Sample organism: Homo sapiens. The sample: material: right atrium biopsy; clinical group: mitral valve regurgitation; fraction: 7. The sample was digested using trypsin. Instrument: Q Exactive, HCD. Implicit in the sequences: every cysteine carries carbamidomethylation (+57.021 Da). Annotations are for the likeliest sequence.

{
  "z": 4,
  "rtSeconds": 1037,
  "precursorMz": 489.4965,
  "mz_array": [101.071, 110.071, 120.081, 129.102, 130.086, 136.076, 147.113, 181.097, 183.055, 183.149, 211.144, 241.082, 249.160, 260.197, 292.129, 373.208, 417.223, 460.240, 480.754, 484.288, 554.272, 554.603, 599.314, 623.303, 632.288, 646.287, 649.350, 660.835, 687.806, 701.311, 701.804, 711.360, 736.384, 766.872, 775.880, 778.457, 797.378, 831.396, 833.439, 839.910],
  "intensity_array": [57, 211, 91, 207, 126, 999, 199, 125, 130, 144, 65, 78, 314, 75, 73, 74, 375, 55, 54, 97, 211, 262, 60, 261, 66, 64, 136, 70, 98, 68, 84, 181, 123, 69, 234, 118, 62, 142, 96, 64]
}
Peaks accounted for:
ion	m/z
y1 +K	147.113
y2 +I	260.197
y4 +SH	484.288
y5 +D	599.314
y11++	660.835
y12++ +T	711.360
y13++ +E	775.880
y14++ +Q	839.910
y1-H2O	129.102
y1-NH3	130.086
y13-H2O++	766.872
y14-NH3++	831.396
a2	249.160
YQ internal	292.129
imm Q	101.071
imm H	110.071
imm Y	136.076
Top hit: LYQETAIRDEHDSHIK, probability 0.99
Modifications: none; Elemental formula: C84H131N25O29; Calculated monoisotopic mass: 1953.9545 Da; Share of listed intensity explained: 53%; Bonds covered: 8 of 15; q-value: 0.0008; From protein: Microtubule-actin cross-linking factor 1, isoforms 1/2/3/4/5 (MACF1, Q9UPN3); Protein positions: 3004-3019; Observed mass: 1953.957 Da